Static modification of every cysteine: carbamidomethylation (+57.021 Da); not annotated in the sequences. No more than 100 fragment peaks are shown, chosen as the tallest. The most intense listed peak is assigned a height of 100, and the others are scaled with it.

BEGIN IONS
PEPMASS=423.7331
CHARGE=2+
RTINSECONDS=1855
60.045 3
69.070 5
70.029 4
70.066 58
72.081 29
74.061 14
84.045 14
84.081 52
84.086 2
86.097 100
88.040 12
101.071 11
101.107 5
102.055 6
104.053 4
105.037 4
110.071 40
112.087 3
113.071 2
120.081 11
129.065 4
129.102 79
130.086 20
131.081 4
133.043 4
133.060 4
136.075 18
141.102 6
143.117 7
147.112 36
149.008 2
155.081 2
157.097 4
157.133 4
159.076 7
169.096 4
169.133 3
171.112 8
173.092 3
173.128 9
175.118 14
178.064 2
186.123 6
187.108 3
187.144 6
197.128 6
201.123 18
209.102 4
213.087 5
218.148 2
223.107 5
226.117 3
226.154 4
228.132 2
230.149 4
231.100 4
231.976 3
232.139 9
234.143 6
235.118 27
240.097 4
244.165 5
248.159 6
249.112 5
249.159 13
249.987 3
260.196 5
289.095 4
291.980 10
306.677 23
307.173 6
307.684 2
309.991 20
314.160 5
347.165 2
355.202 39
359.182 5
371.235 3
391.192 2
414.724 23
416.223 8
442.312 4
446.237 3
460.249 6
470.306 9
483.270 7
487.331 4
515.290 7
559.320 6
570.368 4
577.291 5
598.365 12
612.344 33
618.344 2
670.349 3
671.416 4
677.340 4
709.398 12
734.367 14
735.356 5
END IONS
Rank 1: HPPVSPGR
Confidence: secure, 99%
Mods: none
Molecular formula: C37H59N13O10
Precursor error: +1.0 ppm
Measured neutral mass: 845.452 Da
Order not shown by the fragments: S5-P6
Peak annotations: 60.045 imm(S) | 70.066 imm(P) | 72.081 imm(V) | 110.071 imm(H) | 112.087 imm(R-NH3) | 175.118 y1 | 232.139 y2 | 235.118 b2 | 306.677 y6++ | 314.160 b3-H2O | 355.202 y7++ | 414.724 p-H2O++ | 416.223 y4 | 515.290 y5 | 612.344 y6 | 709.398 y7

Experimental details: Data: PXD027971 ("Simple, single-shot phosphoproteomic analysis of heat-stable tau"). Species listed for the study: Macaca mulatta and Rattus norvegicus. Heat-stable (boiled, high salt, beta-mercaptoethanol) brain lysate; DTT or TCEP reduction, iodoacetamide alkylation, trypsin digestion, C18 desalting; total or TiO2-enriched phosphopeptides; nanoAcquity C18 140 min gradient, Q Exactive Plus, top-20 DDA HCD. Experimental condition: material: dorsolateral prefrontal cortex; time: 15.5 years of age; age group: young; extract: heat-stable fraction, total lysate (unenriched). Cleaved with trypsin.